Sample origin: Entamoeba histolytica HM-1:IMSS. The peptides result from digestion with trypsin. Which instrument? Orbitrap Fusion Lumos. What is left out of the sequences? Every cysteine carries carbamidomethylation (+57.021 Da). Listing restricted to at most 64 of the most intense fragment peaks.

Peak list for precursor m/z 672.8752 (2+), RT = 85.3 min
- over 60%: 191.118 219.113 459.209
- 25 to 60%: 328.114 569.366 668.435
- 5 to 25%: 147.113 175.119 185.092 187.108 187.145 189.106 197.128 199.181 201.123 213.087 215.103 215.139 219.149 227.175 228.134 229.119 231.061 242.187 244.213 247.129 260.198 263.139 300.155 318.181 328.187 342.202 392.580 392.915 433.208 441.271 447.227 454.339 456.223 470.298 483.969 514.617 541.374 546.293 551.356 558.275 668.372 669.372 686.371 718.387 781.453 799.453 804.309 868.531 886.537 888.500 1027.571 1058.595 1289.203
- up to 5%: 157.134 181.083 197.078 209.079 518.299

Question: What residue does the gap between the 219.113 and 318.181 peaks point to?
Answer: Measured gap 99.068 versus residue mass 99.068: a match to valine (V).

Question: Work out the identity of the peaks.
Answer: internal PD-CO = 185.092 | internal VD-CO = 187.108 | a2 = 191.118 | internal VP = 197.128 | internal LL-CO = 199.181 | internal PD = 213.087 | internal VD = 215.103 | b2 = 219.113 | internal LL = 227.175 | y2-H2O = 229.119 | internal DD = 231.061 | internal LK = 242.187 | y2 = 247.129 | b3 = 318.181 | internal PDD = 328.114 | internal VDL = 328.187 | internal DLL = 342.202 | b4 = 433.208 | internal VDLL = 441.271 | internal LLKV = 454.339 | y4 = 459.209 | internal DLLK = 470.298 | a5 = 518.299 | b5 = 546.293 | y5 = 558.275 | y6 = 686.371 | y7-H2O = 781.453 | y7 = 799.453 | b8-H2O = 868.531 | b8 = 886.537 | y9 = 1027.571

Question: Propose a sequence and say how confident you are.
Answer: AFVDLLKVPDDL (prob. 0.99)